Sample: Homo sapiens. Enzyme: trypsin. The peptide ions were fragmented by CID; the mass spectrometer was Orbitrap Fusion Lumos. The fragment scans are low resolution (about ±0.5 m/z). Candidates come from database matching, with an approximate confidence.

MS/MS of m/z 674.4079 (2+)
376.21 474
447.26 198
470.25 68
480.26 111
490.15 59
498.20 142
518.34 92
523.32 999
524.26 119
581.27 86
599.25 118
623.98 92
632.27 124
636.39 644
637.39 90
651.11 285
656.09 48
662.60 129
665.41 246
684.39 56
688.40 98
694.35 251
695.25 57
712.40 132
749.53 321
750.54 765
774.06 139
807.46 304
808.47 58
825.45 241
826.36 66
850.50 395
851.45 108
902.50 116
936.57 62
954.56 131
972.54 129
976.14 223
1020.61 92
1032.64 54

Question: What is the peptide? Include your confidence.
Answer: TPEGLTLLFK(+229.16) (99%)

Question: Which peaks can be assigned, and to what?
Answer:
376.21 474 y1
447.26 198 ?
470.25 68 a5
480.26 111 b5-H2O
490.15 59 ?
498.20 142 b5
518.34 92 ?
523.32 999 y2
524.26 119 y2 13C
581.27 86 b6-H2O
599.25 118 b6
623.98 92 y9 2+
632.27 124 ?
636.39 644 y3
637.39 90 y3 13C
651.11 285 ?
656.09 48 ?
662.60 129 ?
665.41 246 parent-H2O 2+
684.39 56 a7
688.40 98 ?
694.35 251 b7-H2O
695.25 57 b7-H2O 13C
712.40 132 b7
749.53 321 y4
750.54 765 ?
774.06 139 ?
807.46 304 b8-H2O
808.47 58 b8-H2O 13C
825.45 241 b8
826.36 66 b8 13C
850.50 395 y5
851.45 108 y5 13C
902.50 116 ?
936.57 62 ?
954.56 131 b9-H2O
972.54 129 b9
976.14 223 ?
1020.61 92 y7
1032.64 54 ?

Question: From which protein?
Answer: Dopamine beta-hydroxylase (DBH, P09172), residues 139 to 148.

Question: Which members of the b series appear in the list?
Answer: b5, b6, b7, b8 and b9.

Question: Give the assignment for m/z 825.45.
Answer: Ion: b8. m/z: 825.45. Corresponds to the first 8 residues (TPEGLTLL), charge 1+.

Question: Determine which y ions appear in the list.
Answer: y1, y2, y3, y4, y5, y7 and y9.